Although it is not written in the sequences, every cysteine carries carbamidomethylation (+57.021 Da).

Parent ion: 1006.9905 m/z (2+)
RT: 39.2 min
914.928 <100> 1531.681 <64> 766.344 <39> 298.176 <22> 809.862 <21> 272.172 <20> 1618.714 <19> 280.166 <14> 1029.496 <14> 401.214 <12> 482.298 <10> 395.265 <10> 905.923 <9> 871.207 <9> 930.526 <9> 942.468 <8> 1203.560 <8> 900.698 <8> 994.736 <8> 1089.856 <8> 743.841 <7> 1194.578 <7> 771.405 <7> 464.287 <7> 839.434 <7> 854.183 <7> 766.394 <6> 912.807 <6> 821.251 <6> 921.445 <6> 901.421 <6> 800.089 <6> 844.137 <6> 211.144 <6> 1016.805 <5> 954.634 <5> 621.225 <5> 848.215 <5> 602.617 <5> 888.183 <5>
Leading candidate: LAPLSPCASSSGNAEAVEPR
Assignment confidence: fairly high
PTMs: only the fixed ones; Molecular formula: C83H137N25O31S; Precursor mass error: +1.6 ppm; Matched intensity: 73%; Cleavages seen: 9 of 19; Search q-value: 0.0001; Protein match: Uncharacterized protein (TGME49_212140, S8F060); Location: 1060-1079; Residues whose order the peaks leave open: L1-A2, P3-L4, P6-A8, G12-N13, A14-V17, P19-R20
Peak identities: 211.144: internal-PL; 272.172: y2; 280.166: internal-PLS-18; 298.176: internal-PLS; 395.265: b4; 401.214: y3; 464.287: b5-18; 482.298: b5; 766.344: y15^2; 771.405: y7; 809.862: y16^2; 905.923: y18-18^2; 914.928: y18^2; 942.468: y9; 1029.496: y10; 1203.560: y12; 1531.681: y15; 1618.714: y16

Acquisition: Derived from Toxoplasma gondii ME49. Proximity-labelling proteomics in Toxoplasma gondii to map protein neighbourhoods of the inner conoid. CF5-TurboID samples were compared with cytosolic TurboID controls, and N- and C-terminal ICAT TurboID fusions were compared with matching controls, with two to three biological replicates each. Recorded for this sample: extract: streptavidin enrichment of biotinylated proteins, in-gel tryptic digest. Enzyme used for proteolysis: trypsin.